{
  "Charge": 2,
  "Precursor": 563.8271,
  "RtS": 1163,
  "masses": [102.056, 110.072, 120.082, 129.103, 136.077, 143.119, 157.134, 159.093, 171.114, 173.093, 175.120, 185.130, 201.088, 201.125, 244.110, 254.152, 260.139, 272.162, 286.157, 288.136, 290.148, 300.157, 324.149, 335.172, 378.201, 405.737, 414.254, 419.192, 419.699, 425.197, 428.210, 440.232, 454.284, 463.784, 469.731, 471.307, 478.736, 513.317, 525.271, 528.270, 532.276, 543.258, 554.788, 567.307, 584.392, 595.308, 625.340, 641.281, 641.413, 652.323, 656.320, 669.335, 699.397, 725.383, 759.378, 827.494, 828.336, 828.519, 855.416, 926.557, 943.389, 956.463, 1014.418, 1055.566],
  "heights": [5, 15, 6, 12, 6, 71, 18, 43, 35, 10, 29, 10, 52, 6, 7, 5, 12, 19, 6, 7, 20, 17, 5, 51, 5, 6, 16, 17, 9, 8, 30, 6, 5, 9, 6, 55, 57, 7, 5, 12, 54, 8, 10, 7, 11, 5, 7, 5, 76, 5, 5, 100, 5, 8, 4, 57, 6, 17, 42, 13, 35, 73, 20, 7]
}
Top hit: AEVWGLPARK
How sure: 0.65
Lower-ranked matches: AEVWGIPARK (confidence 0.30)
The I/L forms fit the peaks equally well.
Neutral mass: 1125.640 Da
Identified fragments for the first candidate: 102.056 immonium E, 129.103 y1-H2O, 159.093 immonium W, 173.093 a2, 201.088 b2, 272.162 a3, 300.157 b3, 405.737 y7-NH3(2+), 414.254 y7(2+), 454.284 y4-NH3, 463.784 y8(2+), 471.307 y4, 543.258 b5, 584.392 y5, 641.413 y6, 827.494 y7, 926.557 y8
Looks chimeric with: AVTWHLEDR (2+, m/z 563.79): 171.114 b2, 175.120 y1, 290.148 y2, 419.192 y3, 532.276 y4, 669.335 y5, 855.416 y6, 956.463 y7

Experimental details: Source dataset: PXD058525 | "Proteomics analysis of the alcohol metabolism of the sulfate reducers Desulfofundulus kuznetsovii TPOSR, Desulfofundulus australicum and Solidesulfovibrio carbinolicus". The digesting enzyme was trypsin. Mass spectrometer: Orbitrap Exploris 480. Fragmentation method: HCD.